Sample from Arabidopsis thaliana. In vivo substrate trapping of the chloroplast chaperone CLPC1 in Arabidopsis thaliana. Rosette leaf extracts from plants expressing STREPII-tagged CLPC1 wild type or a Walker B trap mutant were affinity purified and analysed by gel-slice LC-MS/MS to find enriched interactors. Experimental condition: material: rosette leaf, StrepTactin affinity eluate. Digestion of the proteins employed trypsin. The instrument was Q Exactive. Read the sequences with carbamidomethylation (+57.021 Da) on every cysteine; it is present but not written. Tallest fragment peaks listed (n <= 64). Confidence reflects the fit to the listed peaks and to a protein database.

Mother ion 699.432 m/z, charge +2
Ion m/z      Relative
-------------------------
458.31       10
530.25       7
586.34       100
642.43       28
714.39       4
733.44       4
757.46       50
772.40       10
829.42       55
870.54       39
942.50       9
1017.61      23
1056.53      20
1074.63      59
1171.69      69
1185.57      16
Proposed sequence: LLPGFLDAIIGIR 99%
PTMs: none; Formula: C67H112N16O16; Theoretical neutral mass: 1396.8442 Da; Matched intensity: 75%; Backbone bonds with an ion: 7 of 12; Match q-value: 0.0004; Precursor neutral mass: 1396.849 Da; Residues the ladder does not order: A8-I9, I10-R13
Fragment annotation: 458.31 (y4), 586.34 (y11++), 642.43 (y6), 757.46 (y7), 870.54 (y8), 1017.61 (y9), 1074.63 (y10), 1171.69 (y11)